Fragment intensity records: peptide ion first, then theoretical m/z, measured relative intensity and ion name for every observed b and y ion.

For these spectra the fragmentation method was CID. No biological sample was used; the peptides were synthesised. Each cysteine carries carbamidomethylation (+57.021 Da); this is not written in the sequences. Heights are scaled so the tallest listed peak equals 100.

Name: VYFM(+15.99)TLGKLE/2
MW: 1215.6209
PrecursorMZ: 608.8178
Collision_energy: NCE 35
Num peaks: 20
261.145 39 y2
263.139 18 b2
330.700 8 y6²⁺
389.239 17 y3
410.207 4 b3
446.261 59 y4
477.752 51 y8²⁺
478.749 56 b8²⁺
535.291 80 b9²⁺
557.243 26 b4
559.345 17 y5
658.291 5 b5
660.393 13 y6
771.375 48 b6
807.428 16 y7
828.396 19 b7
954.496 45 y8
956.491 100 b8
1069.575 81 b9
1117.560 2 y9

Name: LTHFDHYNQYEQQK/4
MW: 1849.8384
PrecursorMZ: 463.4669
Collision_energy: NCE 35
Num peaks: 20
275.171 1 y2
343.491 1 b8³⁺
348.172 7 y5²⁺
386.177 19 b9³⁺
403.230 19 y3
440.532 12 b10³⁺
451.534 5 y10³⁺
457.711 1 b7²⁺
483.546 21 b11³⁺
514.733 14 b8²⁺
526.232 5 b12³⁺
532.273 43 y4
546.243 2 y12³⁺
568.918 5 b13³⁺
578.762 100 b9²⁺
579.925 27 y13³⁺
660.294 18 b10²⁺
695.336 7 y5
724.815 5 b11²⁺
788.844 1 b12²⁺

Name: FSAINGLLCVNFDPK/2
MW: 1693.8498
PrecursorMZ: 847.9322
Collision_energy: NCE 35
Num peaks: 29
244.166 10 y2
306.145 5 b3
359.193 18 y3
419.229 15 b4
496.747 8 y8²⁺
506.261 13 y4
533.272 13 b5
581.800 5 y10²⁺
590.293 8 b6
620.304 51 y5
638.821 8 y11²⁺
695.363 15 y12²⁺
703.377 26 b7
719.372 36 y6
730.882 15 y13²⁺
816.461 59 b8
879.403 100 y7
976.492 15 b9
992.487 92 y8
1075.560 23 b10
1105.571 23 y9
1162.593 54 y10
1189.603 13 b11
1276.635 64 y11
1336.672 23 b12
1389.719 5 y12
1451.699 67 b13
1547.789 5 y14
1548.752 5 b14

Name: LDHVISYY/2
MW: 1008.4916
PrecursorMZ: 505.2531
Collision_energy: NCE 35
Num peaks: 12
182.081 60 y1
229.118 2 b2
345.145 25 y2
366.177 3 b3
414.716 14 b7²⁺
432.177 20 y3
465.246 8 b4
545.261 4 y4
578.330 44 b5
644.329 1 y5
665.362 23 b6
828.425 100 b7

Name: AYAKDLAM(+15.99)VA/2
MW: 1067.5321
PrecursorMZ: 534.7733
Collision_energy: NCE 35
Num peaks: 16
189.123 8 y2
235.108 8 b2
306.145 3 b3
331.679 3 b6²⁺
336.159 9 y3
407.196 9 y4
434.240 8 b4
440.715 40 b8²⁺
490.250 100 b9²⁺
499.255 10 y9²⁺
520.280 38 y5
635.307 3 y6
662.351 9 b6
733.388 7 b7
834.439 9 y8
880.423 42 b8

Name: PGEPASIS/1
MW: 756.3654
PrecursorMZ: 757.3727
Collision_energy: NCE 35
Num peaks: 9
284.124 31 b3
306.166 2 y3
377.203 2 y4
381.177 7 b4
452.214 22 b5
474.256 60 y5
539.246 22 b6
603.298 7 y6
652.330 100 b7

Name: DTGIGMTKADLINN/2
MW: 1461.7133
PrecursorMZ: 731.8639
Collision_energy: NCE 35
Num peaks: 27
247.104 21 y2
274.103 2 b3
360.188 12 y3
387.187 9 b4
444.209 5 b5
473.272 7 y4
538.774 5 y10²⁺
552.274 9 b11²⁺
575.249 12 b6
588.299 7 y5
595.316 12 y11²⁺
608.816 35 b12²⁺
623.827 14 y12²⁺
659.336 14 y6
665.837 79 b13²⁺
674.350 5 y13²⁺
676.297 16 b7
787.431 9 y7
804.392 9 b8
875.429 16 b9
888.479 26 y8
990.456 21 b10
1019.519 12 y9
1076.541 44 y10
1103.540 40 b11
1216.624 100 b12
1330.667 5 b13

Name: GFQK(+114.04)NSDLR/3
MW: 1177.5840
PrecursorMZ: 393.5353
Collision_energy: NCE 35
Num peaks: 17
175.119 6 y1
202.119 2 y3²⁺
205.097 48 b2
245.635 7 y4²⁺
288.203 70 y2
302.656 10 y5²⁺
333.156 13 b3
345.172 37 b5²⁺
403.230 42 y3
423.725 31 y6²⁺
446.201 16 b7²⁺
487.754 100 y7²⁺
490.262 42 y4
502.743 1 b8²⁺
575.294 11 b4
604.305 13 y5
689.337 4 b5

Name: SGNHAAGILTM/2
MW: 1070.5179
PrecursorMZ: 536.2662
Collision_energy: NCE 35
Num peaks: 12
251.106 43 y2
364.190 41 y3
396.163 2 b4
411.217 9 b9²⁺
461.741 89 b10²⁺
467.200 3 b5
477.274 1 y4
595.258 2 b7
605.333 2 y6
708.342 100 b8
821.426 73 b9
922.474 17 b10

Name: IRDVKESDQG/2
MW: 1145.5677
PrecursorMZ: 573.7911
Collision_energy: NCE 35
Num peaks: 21
204.098 17 y2
270.192 10 b2
319.125 4 y3
332.151 4 y6²⁺
371.216 12 b6²⁺
385.219 37 b3
406.157 13 y4
414.732 16 b7²⁺
439.199 2 y8²⁺
472.246 72 b8²⁺
484.288 45 b4
517.249 12 y9²⁺
535.199 11 y5
536.275 78 b9²⁺
612.383 47 b5
663.294 10 y6
741.425 33 b6
762.363 22 y7
828.457 14 b7
877.390 14 y8
943.484 100 b8

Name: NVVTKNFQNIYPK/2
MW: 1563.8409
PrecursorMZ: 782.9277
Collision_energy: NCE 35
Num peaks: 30
244.166 26 y2
313.187 18 b3
381.711 1 y6²⁺
407.229 34 y3
414.235 9 b4
466.253 2 b8²⁺
512.267 5 y8²⁺
520.313 5 y4
523.275 7 b9²⁺
542.330 5 b5
576.314 7 y9²⁺
579.817 10 b10²⁺
626.838 40 y10²⁺
634.356 17 y5
656.373 11 b6
661.349 5 b11²⁺
676.372 100 y11²⁺
709.875 7 b12²⁺
725.906 9 y12²⁺
762.414 23 y6
803.441 7 b7
909.483 26 y7
931.500 9 b8
1023.526 97 y8
1045.542 7 b9
1151.621 35 y9
1158.627 29 b10
1252.668 59 y10
1321.690 70 b11
1351.737 23 y11

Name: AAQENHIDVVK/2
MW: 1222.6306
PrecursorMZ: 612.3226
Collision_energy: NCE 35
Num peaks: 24
246.181 22 y2
271.140 9 b3
345.250 48 y3
382.688 3 b7²⁺
400.183 9 b4
412.735 2 y7²⁺
440.201 3 b8²⁺
460.277 55 y4
477.256 3 y8²⁺
489.736 10 b9²⁺
514.226 7 b5
539.270 3 b10²⁺
541.285 60 y9²⁺
573.361 40 y5
576.804 72 y10²⁺
651.284 28 b6
710.420 47 y6
764.369 43 b7
824.462 64 y7
879.396 84 b8
953.505 60 y8
978.464 71 b9
1077.532 100 b10
1081.564 9 y9